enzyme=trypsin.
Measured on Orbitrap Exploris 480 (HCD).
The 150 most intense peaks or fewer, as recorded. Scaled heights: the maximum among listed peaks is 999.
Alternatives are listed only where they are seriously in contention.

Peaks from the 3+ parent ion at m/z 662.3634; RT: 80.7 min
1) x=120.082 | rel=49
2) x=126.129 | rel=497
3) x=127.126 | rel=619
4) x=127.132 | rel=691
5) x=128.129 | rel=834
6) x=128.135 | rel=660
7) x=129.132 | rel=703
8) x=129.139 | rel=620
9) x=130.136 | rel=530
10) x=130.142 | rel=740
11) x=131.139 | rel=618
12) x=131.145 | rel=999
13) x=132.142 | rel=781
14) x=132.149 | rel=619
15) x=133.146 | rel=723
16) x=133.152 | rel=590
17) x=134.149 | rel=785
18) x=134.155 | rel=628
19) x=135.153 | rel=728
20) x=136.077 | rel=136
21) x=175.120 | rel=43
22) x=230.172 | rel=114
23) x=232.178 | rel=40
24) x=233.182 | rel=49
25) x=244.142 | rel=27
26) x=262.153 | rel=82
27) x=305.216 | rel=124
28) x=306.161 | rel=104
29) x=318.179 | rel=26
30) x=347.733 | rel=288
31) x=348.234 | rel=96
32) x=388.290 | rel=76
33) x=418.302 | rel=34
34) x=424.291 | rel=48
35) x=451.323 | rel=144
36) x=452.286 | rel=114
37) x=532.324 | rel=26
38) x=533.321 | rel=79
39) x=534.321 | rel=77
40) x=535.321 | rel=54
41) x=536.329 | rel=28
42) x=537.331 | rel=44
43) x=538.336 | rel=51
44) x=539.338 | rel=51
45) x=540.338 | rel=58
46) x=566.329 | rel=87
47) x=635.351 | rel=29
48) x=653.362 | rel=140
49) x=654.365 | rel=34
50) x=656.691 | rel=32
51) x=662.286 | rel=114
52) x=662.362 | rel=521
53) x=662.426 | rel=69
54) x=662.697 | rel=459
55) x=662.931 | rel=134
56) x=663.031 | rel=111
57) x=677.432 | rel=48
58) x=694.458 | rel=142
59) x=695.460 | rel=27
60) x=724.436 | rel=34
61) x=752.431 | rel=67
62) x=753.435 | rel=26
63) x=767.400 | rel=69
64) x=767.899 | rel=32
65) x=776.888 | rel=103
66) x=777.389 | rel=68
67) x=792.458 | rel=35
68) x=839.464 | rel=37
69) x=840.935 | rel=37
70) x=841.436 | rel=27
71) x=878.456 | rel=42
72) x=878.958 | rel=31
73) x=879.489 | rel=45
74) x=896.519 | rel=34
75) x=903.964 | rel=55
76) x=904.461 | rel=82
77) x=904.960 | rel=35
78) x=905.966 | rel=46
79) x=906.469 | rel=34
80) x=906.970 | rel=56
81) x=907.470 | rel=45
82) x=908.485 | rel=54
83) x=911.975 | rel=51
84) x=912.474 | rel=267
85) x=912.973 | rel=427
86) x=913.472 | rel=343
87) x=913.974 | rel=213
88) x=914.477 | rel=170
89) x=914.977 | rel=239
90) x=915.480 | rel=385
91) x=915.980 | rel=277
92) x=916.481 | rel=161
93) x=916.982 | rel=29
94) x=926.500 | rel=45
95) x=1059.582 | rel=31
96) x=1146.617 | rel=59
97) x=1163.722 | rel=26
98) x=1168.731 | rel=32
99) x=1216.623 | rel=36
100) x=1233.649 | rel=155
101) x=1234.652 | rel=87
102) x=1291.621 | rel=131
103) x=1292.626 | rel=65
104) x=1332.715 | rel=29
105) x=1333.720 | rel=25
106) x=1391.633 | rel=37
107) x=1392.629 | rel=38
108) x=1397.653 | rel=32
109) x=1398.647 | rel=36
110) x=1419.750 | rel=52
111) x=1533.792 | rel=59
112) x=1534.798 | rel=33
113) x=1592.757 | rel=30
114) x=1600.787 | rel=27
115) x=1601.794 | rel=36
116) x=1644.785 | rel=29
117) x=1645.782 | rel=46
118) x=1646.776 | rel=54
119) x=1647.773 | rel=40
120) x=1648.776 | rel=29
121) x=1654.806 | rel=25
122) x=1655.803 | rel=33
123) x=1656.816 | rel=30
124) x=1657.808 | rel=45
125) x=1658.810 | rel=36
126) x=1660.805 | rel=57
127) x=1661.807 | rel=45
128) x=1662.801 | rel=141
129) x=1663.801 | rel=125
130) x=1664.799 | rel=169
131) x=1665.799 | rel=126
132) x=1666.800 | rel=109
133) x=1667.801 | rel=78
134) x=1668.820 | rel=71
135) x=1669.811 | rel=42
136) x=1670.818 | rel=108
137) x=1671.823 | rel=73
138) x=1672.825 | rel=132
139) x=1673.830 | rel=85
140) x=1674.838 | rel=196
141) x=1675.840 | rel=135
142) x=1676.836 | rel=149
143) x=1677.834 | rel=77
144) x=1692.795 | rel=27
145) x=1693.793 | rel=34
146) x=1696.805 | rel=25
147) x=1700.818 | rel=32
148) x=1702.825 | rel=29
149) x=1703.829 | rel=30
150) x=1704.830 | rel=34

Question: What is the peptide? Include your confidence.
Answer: (+304.21)-FNSVSSYSDSRK(+304.21), almost certain

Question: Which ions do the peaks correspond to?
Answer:
m/z 131.15: reporter ion
m/z 128.13: reporter ion
m/z 134.15: reporter ion
m/z 132.14: reporter ion
m/z 130.14: reporter ion
m/z 135.15: reporter ion
m/z 133.15: reporter ion
m/z 129.13: reporter ion
m/z 127.13: reporter ion
m/z 128.14: reporter ion
m/z 134.16: reporter ion
m/z 129.14: reporter ion
m/z 132.15: reporter ion
m/z 127.13: reporter ion
m/z 131.14: reporter ion
m/z 133.15: reporter ion
m/z 130.14: reporter ion
m/z 662.36: parent+++
m/z 126.13: reporter ion
m/z 662.70: parent+++ isotope
m/z 347.73: y3++
m/z 1233.65: y8
m/z 451.32: y1
m/z 694.46: y3
m/z 653.36: b3
m/z 136.08: Y immonium
m/z 1291.62: b9
m/z 305.22: intact tag
m/z 452.29: b1
m/z 663.03: parent+++ 2nd isotope
m/z 348.23: y3++ isotope
m/z 566.33: b2
m/z 1234.65: y8 isotope
m/z 767.40: y11++
m/z 752.43: b4
m/z 1292.63: b9 isotope
m/z 1533.79: y11
m/z 1146.62: y7
m/z 908.49: b6-H2O
m/z 1419.75: y10
m/z 538.34: a2
m/z 120.08: F immonium
m/z 424.29: a1
m/z 677.43: y3-NH3
m/z 926.50: b6
m/z 879.49: y5-NH3
m/z 839.46: b5
m/z 1216.62: y8-NH3
m/z 792.46: y4-NH3
m/z 724.44: a4
m/z 896.52: y5
m/z 654.37: b3 isotope
m/z 1534.80: y11 isotope
m/z 656.69: parent-NH3+++
m/z 767.90: y11++ isotope
m/z 1059.58: y6
m/z 635.35: b3-H2O
m/z 1332.72: y9
m/z 695.46: y3 isotope
m/z 753.44: b4 isotope
m/z 1333.72: y9 isotope

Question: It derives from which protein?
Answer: Nitric oxide synthase 1 (Nos1, Q9Z0J4), residues 845 to 856.

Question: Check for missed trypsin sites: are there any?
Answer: n = 1; after R11.